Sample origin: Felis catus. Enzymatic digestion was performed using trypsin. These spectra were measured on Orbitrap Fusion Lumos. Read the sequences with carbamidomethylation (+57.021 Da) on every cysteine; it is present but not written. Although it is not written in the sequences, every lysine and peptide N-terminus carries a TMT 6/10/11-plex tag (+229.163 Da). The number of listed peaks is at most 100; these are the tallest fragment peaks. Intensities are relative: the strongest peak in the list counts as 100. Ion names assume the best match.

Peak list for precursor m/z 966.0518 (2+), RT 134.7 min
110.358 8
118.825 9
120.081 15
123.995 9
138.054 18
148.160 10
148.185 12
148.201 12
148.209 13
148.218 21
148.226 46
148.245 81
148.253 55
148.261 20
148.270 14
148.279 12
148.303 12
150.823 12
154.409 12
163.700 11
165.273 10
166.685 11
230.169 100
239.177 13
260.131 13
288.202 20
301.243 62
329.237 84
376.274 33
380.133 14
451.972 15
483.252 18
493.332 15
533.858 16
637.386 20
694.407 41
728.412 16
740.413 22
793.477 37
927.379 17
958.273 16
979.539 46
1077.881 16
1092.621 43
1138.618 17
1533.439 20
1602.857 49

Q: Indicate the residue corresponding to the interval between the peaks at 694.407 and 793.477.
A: Delta = 99.070; match: valine (V) (residue mass 99.068).

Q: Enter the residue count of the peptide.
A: It contains 15 residues.

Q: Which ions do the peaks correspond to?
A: 376.274 [y1] | 637.386 [y4] | 694.407 [y5] | 793.477 [y6] | 979.539 [y8] | 1092.621 [y9] | 1602.857 [y14] | 329.237 [b1] | 740.413 [b5] | 1138.618 [b9] | 301.243 [a1] | 120.081 [imm. F] | 230.169 [intact tag]

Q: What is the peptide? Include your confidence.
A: VPAENVLGEVGGGFK, 0.99

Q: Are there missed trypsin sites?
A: No missed sites.

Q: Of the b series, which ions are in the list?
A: b1, b5 and b9.

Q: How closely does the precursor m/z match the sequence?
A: The error is -2.0 ppm, given a calculated m/z of 966.0538.

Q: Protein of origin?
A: Very long-chain specific acyl-CoA dehydrogenase, mitochondrial (ACADVL, A0ABI7XNW4), residues 317 to 331.